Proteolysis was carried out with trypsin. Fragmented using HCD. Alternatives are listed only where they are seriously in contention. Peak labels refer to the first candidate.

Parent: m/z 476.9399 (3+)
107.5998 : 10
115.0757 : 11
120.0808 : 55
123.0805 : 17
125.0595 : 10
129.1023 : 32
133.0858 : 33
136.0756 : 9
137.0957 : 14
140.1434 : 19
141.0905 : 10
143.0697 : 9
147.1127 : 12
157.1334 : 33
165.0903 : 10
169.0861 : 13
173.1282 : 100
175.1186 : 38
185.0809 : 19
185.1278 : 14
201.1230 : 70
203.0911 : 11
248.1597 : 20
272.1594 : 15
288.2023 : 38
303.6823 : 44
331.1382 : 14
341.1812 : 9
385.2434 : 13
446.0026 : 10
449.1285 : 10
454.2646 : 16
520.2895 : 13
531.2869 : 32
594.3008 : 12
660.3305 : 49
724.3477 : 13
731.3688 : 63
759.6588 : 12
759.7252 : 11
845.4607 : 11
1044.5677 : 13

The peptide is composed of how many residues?
Length: 13 residues.

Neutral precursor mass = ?
From (m/z − 1.00728) × 3 we get 1427.798 Da.

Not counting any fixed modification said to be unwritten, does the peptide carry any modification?
No modifications to list.

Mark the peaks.
157.1334 -> int(LA-CO), 173.1282 -> a(2)+, 175.1186 -> y(1)+, 185.1278 -> int(LA), 201.1230 -> b(2)+, 272.1594 -> b(3)+, 288.2023 -> y(2)+, 385.2434 -> b(4)+, 531.2869 -> y(4)+, 660.3305 -> y(5)+, 731.3688 -> y(6)+, 1044.5677 -> y(9)+

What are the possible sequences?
{"SLAILSLAENEIR": "near certain, 99%"}